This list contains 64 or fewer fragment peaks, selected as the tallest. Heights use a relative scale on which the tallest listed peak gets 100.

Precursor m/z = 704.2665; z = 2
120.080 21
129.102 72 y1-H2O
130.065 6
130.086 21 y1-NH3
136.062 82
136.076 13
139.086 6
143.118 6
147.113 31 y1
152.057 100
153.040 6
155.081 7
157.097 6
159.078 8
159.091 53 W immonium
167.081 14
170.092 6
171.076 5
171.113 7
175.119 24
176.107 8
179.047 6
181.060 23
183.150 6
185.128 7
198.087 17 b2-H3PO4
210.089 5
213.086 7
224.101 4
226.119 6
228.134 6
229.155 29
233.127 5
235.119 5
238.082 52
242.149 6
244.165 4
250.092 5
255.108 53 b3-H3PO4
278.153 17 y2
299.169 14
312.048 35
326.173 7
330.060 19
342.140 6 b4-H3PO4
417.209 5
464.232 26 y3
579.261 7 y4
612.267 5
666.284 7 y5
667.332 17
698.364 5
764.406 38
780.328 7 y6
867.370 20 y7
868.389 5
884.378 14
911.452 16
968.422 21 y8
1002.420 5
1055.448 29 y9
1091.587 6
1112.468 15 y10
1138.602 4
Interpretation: S(ph)QGSTSNSDWMK, firm, 99%
Elemental formula: C53H83N16O25PS
Monoisotopic mass: 1406.5174 Da
Error: +0.8 ppm
Bonds covered: 10 of 11
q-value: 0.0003
Protein match: Microtubule-associated protein 1B (Map1b, P14873)
Position in protein: 336-347
Protein's organism: Mus musculus
Observed mass: 1406.518 Da
Order not fixed by the main ion series: S1-Q2

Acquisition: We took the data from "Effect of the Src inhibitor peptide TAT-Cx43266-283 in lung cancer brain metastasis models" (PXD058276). The sample under study is from Mus musculus. The digest was prepared with trypsin. The mass spectrometer used for acquisition was Q Exactive.